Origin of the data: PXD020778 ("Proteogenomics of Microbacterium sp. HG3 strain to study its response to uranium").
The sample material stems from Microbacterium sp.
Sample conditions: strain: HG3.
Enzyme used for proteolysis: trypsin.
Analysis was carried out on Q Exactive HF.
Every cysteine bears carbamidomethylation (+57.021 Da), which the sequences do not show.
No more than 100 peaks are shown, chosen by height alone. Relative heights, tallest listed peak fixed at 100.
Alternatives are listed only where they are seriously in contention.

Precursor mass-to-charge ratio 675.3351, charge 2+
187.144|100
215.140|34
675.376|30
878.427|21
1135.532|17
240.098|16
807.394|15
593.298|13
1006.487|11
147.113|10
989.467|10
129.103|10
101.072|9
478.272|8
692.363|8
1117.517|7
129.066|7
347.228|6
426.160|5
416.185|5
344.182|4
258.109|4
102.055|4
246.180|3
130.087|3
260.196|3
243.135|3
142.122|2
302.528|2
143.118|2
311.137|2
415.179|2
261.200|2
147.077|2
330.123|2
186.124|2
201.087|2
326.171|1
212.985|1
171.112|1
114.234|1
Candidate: TLEQADVDMTVK
Conf.: very strong, 99%
Error: +0.9 ppm
Share of listed intensity explained: 81%
Order not fixed by the main ion series: T1-L2
Matched peaks: 101.072 -> imm Q; 102.055 -> imm E; 129.103 -> y1-H2O; 130.087 -> y1-NH3; 147.113 -> y1; 187.144 -> a2; 215.140 -> b2; 240.098 -> EQ-H2O internal; 243.135 -> LE internal; 246.180 -> y2; 258.109 -> EQ internal; 326.171 -> b3-H2O; 344.182 -> b3; 347.228 -> y3; 478.272 -> y4; 593.298 -> y5; 692.363 -> y6; 807.394 -> y7; 878.427 -> y8; 989.467 -> y9-NH3; 1006.487 -> y9; 1117.517 -> y10-H2O; 1135.532 -> y10